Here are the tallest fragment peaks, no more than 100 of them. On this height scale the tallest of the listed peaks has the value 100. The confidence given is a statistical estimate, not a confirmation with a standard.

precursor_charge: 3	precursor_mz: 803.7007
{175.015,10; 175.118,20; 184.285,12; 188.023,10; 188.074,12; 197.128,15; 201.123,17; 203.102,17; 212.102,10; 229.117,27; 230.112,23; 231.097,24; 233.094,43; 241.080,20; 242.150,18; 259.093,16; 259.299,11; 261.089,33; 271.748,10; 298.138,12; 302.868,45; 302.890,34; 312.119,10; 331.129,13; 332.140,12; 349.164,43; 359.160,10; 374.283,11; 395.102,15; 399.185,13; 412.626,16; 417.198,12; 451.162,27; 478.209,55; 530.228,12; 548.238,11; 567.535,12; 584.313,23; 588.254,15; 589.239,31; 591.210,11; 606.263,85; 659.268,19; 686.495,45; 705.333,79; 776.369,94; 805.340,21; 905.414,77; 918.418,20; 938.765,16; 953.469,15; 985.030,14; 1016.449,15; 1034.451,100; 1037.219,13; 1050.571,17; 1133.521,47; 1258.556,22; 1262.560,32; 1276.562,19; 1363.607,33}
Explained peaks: y1 175.118, y2 349.164, y3 478.209, y4 606.263, y5 705.333, y6 776.369, y7 905.414, y8 1034.451, y9 1133.521, y10 1262.560, y11 1363.607, b2 261.089, b7 805.340, b8 918.418, b11 1276.562, y2-NH3 332.140, y3-NH3 2+ 231.097, y4-H2O 588.254, y4-NH3 589.239, y8-H2O 1016.449, b6-H2O 659.268, b11-H2O 1258.556, a2 233.094, internal DL-CO 201.123, internal TQ-H2O 212.102, internal DL 229.117, internal TQ 230.112, internal EE-H2O 241.080, internal QL 242.150, internal EE 259.093, internal SDLT 417.198
Putative IDs:
- MESDLTQLQTEVEEAVQEC(pam)R, 90%
Modifications: propionamide on C19; Chemical formula: C97H161N27O40S2; Intensity explained: 69%; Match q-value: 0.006; Protein match: Myosin-6 (Myh6, Q02566); Residues: 1732-1751; Protein's organism: Mus musculus; Measured neutral mass: 2408.080 Da; Stretches of unproven order: M1-E2, S3-Q7

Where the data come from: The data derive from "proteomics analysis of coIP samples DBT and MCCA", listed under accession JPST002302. Source organism: Mus musculus. Sample details: treatment: anti-MCCA antibody pull-down. Enzyme used for proteolysis: trypsin. Recorded with HCD fragmentation (instrument: Q Exactive).